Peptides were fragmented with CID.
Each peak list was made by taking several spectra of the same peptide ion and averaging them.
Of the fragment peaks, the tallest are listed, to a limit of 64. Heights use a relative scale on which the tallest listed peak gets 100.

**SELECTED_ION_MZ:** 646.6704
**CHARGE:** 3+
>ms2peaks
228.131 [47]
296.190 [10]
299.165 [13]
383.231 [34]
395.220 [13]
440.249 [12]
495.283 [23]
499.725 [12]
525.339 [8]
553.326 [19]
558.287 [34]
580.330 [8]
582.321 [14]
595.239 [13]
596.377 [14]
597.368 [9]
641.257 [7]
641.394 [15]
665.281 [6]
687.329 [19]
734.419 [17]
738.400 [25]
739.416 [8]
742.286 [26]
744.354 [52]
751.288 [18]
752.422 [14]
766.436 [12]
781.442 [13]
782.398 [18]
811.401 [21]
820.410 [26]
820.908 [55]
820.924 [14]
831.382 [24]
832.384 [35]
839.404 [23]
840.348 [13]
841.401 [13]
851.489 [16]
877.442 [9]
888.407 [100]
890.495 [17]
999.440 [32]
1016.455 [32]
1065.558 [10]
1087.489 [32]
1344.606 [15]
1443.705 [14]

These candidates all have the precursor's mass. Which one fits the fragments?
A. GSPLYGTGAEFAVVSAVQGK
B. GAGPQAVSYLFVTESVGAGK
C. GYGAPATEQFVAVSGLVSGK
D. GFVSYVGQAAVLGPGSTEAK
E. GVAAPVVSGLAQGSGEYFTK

Choice E, GVAAPVVSGLAQGSGEYFTK. The b and y ion matches total 0 for A, 1 for B, 0 for C, 0 for D and 16 for E.

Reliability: 0.99
Peak assignments: 228.131 b3; 296.190 internal PVV; 299.165 b4; 395.220 y3; 440.249 internal PVVSG; 495.283 b6; 499.725 y9-H2O 2+; 553.326 internal PVVSGL; 558.287 y4; 687.329 y5; 738.400 b9; 744.354 y6; 811.401 y16-H2O 2+; 820.410 y16 2+; 820.924 y16 2+ isotope; 831.382 y7; 851.489 b10; 888.407 y8; 999.440 y9-NH3; 1016.455 y9; 1087.489 y10; 1344.606 y13; 1443.705 y14